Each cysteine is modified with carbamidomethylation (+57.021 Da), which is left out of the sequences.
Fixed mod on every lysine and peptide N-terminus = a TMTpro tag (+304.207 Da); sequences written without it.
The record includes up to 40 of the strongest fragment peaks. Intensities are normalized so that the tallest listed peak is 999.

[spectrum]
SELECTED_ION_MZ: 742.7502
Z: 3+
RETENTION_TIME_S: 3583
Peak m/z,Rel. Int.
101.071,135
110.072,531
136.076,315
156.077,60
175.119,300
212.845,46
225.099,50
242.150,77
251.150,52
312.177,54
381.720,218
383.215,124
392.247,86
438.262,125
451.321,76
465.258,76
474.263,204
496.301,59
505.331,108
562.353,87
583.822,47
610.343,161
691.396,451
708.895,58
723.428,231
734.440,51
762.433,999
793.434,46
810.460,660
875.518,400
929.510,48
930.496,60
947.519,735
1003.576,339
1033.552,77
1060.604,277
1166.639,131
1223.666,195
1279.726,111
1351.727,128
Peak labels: y1 175.119; y2 312.177; y3 383.215; y4 496.301; y5 610.343; y6 723.428; y7 810.460; y8 947.519; y8^2+ 474.263; y9 1060.604; y10 1223.666; y11 1351.727; b1 392.247; b2 505.331; b3 562.353; b4 691.396; b5 762.433; b6 875.518; b7 1003.576; b8 1166.639; b9 1279.726; b10^2+ 708.895; y7-17 793.434; y8-18 929.510; y8-17 930.496; y8-18^2+ 465.258; a5 734.440; int(HS) 225.099; int(IQ) 242.150; int(LH) 251.150; Imm-Q 101.071; Imm-H 110.072; Imm-Y 136.076
Top candidate: SIGEAIQYLHSINIAHR
Est. probability: 99%
Other contenders: none found
Calculated mass: 2225.2241 Da | Backbone bonds with an ion: 16 of 16 | Order not shown by the fragments: none

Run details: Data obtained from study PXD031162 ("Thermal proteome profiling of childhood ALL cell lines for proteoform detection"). The analysed material came from Homo sapiens. Recorded for this sample: material: cells; health: childhood B cell precursor acute lymphoblastic leukemia; extract: soluble protein after heat treatment; fraction: 55. Peptides were generated by digestion with trypsin. Peptides were fragmented with HCD and the spectra were recorded on Q Exactive HF.